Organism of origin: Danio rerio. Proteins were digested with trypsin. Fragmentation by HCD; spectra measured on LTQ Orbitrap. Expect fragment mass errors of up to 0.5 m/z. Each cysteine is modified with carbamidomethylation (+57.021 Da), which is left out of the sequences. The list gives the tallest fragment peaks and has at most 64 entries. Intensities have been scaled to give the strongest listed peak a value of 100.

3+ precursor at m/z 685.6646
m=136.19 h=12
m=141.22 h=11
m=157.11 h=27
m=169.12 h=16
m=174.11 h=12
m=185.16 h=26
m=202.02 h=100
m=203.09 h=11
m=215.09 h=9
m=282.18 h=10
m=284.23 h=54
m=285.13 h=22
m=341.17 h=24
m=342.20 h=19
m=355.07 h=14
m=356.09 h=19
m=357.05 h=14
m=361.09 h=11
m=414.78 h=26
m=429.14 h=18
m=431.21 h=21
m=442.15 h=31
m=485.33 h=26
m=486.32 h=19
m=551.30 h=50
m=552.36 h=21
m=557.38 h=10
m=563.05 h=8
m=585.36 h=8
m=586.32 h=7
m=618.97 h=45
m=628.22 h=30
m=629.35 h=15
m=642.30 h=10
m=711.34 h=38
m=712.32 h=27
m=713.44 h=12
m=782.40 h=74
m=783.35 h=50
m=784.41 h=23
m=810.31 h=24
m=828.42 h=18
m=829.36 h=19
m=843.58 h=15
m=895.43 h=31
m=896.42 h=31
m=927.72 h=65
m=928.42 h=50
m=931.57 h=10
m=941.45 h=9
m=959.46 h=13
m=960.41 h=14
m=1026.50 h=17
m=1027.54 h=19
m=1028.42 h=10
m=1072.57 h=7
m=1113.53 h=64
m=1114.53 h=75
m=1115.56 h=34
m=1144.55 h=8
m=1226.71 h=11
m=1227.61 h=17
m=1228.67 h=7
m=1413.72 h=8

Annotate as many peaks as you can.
[(284.23, "y(2) +HK"), (341.17, "y(3) +G"), (551.30, "y(5) +PI"), (711.34, "y(6) +C"), (356.09, "y(6)^2"), (782.40, "y(7) +A"), (895.43, "y(8) +I"), (1026.50, "y(9) +M"), (1113.53, "y(10) +S"), (557.38, "y(10)^2"), (1226.71, "y(11) +I"), (843.58, "y(15)^2"), (927.72, "y(17)^2 +PA"), (618.97, "y(17)^3"), (202.02, "b(2) +SN"), (829.36, "b(8)"), (282.18, "b(3)-17"), (628.22, "b(12)-18^2"), (174.11, "a(2)"), (552.36, "y(5)+i")]

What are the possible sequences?
  SNPAGTDWISMIACPIGHK - near certain, 99%

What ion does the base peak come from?
The signal at m/z 202.02 corresponds to b(2), namely the first 2 residues (SN), charge 1+.

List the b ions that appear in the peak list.
b2 and b8.

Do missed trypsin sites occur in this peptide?
It has none.